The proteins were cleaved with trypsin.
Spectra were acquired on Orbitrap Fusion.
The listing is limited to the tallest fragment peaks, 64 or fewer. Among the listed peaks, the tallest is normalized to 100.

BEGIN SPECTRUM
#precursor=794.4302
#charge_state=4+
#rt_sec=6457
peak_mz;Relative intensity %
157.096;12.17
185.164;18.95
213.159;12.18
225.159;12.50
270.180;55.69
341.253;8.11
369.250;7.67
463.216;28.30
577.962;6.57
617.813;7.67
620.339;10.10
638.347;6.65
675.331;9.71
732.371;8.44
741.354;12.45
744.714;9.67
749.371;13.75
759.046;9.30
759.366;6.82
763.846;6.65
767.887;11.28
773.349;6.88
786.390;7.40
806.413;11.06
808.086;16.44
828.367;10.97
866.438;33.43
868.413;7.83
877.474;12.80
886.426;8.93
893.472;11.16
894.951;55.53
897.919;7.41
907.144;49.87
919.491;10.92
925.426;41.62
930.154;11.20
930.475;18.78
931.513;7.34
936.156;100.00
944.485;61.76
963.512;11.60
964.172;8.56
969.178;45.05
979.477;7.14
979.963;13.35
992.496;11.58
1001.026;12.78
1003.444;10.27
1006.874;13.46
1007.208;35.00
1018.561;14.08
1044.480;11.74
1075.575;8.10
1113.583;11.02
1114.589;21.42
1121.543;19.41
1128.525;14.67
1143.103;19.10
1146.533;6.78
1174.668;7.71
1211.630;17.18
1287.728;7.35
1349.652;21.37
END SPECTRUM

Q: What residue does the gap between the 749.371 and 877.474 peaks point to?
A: A difference of 128.103 is observed; it matches lysine (K), residue mass 128.095.

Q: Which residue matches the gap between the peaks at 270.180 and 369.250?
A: Peak-to-peak difference 99.070; matches valine (V), residue mass 99.068.

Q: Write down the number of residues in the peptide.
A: A total of 31 residues.

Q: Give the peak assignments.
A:
157.096  b2
185.164  internal-VL-CO
213.159  internal-VL
270.180  b3
341.253  a4
369.250  b4
577.962  y16³⁺
617.813  y11²⁺
620.339  y6
675.331  y12²⁺
749.371  y7
808.086  y23³⁺
866.438  y16²⁺
877.474  y8
894.951  y17²⁺
907.144  y26³⁺
936.156  y27³⁺
944.485  y18²⁺
969.178  y28³⁺
992.496  y9
1001.026  y19²⁺
1006.874  y29³⁺
1007.208  y29³⁺ 13C
1114.589  y21²⁺
1121.543  y10
1143.103  y22²⁺
1174.668  b12
1211.630  y23²⁺
1287.728  b13
1349.652  y12

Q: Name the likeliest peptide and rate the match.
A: GVLVSPTVHGNLIVGPTAIDIEDKEATATTR (99%)

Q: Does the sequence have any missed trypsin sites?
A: 1, after K24.

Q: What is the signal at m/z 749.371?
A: m/z 749.371 represents y7, namely the last 7 residues (EATATTR), charge 1+.